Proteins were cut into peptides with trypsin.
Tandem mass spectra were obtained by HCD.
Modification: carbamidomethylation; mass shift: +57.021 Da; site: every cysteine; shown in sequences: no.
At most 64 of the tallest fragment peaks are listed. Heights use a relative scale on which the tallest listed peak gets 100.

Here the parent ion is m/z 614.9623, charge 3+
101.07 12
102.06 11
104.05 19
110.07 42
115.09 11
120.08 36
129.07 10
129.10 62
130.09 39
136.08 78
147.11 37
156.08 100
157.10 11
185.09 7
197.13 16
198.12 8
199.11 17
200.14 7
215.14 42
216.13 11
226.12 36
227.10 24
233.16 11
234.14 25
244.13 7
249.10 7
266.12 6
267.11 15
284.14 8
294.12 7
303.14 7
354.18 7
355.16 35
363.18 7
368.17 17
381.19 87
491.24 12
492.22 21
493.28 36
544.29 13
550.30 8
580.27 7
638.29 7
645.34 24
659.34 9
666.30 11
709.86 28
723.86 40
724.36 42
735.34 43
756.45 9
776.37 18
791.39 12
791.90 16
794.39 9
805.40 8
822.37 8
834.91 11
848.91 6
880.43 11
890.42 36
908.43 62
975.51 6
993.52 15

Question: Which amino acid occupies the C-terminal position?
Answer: It is histidine (H).

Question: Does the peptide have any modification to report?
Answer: The answer is no.

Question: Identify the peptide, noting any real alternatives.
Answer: EIYRTMNISPEQPQH
Confidence: 90%
Other contenders: none in contention

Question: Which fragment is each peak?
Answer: 156.08 -> y1+; 284.14 -> y2+; 381.19 -> y3+; 638.29 -> y5+; 735.34 -> y6+; 368.17 -> y6++; 822.37 -> y7+; 794.39 -> b6+; 908.43 -> b7+; 266.12 -> y2-H2O+; 267.11 -> y2-NH3+; 363.18 -> y3-H2O+; 491.24 -> y4-H2O+; 492.22 -> y4-NH3+; 848.91 -> y14-NH3++; 544.29 -> b4-H2O+; 645.34 -> b5-H2O+; 776.37 -> b6-H2O+; 890.42 -> b7-H2O+; 102.06 -> a1+; 215.14 -> a2+; 880.43 -> a7+; 157.10 -> int. SP-CO; 185.09 -> int. SP; 198.12 -> int. QP-CO; 199.11 -> int. PE-CO; 226.12 -> int. QP; 227.10 -> int. PE; 354.18 -> int. QPQ; 355.16 -> int. PEQ; 580.27 -> int. PEQPQ; 101.07 -> imm(Q); 104.05 -> imm(M); 110.07 -> imm(H); 136.08 -> imm(Y)